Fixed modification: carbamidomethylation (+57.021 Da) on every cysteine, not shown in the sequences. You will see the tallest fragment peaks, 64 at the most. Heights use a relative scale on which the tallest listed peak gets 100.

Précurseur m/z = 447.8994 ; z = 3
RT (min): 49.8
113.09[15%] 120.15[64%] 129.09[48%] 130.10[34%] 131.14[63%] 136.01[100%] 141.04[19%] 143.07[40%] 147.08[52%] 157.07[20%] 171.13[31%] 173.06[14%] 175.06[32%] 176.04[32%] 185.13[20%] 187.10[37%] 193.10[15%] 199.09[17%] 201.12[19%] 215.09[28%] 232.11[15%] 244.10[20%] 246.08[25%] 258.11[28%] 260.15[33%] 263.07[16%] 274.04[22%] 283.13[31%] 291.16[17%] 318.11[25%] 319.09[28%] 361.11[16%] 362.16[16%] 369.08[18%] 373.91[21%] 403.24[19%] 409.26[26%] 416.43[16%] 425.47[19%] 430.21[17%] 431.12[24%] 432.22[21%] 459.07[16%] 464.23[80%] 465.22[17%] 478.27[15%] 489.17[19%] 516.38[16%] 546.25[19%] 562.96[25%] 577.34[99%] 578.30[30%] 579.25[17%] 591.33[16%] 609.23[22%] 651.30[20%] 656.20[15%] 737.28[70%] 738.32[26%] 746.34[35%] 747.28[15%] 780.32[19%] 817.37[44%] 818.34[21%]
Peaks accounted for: 175.06 -> y1 +R, 431.12 -> y3 +QK, 546.25 -> y4 +D, 746.34 -> y6 +SL, 373.91 -> y6^2, 817.37 -> y7 +A, 409.26 -> y7^2, 459.07 -> y8^2 +V, 516.38 -> y9^2 +D, 157.07 -> y1-18, 283.13 -> a2, 120.15 -> imm. F, 136.01 -> imm. Y, 747.28 -> y6 isotope, 818.34 -> y7 isotope
Sequence: YFDVASLDQKR
Match probability: 99%
Elemental formula: C60H92N16O19
Precursor mass error: +2.9 ppm
Share of listed intensity explained: 27%
Bonds covered: 7 of 10
Precursor neutral mass: 1340.676 Da
Residues the ladder does not order: Y1-F2, S6-L7, Q9-K10

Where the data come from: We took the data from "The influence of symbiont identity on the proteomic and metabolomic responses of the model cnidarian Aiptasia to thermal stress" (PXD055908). Taxon: Exaiptasia diaphana. Sample details: material: host tissue fraction (symbionts removed). Cleaved with trypsin. Spectra were recorded on Orbitrap Fusion Lumos using HCD fragmentation. Expect fragment mass errors of up to 0.5 m/z.